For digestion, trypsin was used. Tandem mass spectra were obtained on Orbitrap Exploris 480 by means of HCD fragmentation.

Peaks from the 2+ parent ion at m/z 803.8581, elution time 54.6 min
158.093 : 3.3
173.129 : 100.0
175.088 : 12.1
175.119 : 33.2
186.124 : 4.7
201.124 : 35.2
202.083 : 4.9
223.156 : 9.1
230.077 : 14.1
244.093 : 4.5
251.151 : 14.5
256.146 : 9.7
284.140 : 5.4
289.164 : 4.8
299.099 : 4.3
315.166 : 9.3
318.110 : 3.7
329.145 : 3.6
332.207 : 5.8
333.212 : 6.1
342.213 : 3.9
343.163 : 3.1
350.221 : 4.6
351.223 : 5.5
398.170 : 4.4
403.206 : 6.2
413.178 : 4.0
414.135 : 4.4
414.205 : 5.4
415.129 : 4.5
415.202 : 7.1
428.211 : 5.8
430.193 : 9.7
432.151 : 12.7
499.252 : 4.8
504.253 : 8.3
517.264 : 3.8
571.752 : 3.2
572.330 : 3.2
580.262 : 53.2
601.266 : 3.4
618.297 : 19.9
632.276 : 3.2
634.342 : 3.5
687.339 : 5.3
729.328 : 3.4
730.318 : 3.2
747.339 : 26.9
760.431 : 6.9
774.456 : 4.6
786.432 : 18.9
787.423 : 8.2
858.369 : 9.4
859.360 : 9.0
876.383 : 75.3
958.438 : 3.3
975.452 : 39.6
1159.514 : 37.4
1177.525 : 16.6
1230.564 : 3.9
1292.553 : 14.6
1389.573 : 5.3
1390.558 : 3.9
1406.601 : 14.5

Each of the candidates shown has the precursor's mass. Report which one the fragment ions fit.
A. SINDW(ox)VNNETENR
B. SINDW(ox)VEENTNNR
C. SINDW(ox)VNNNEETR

Option B: SINDW(ox)VEENTNNR.

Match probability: 90%
Explained peaks: y1-NH3 (158.093), a2 (173.129), y1 (175.119), b2 (201.124), ND-CO internal (202.083), ND internal (230.077), EN internal (244.093), y2 (289.164), b3 (315.166), DW(ox) internal (318.110), IND internal (343.163), y3 (403.206), b4 (430.193), NDW(ox) internal (432.151), y4 (504.253), y9-H2O++ (580.262), y5-NH3 (601.266), y5 (618.297), y6-H2O (729.328), y6-NH3 (730.318), y6 (747.339), y7-H2O (858.369), y7-NH3 (859.360), y7 (876.383), y8 (975.452), y9-H2O (1159.514), y9 (1177.525), y10 (1292.553), y11-NH3 (1389.573), y11 (1406.601)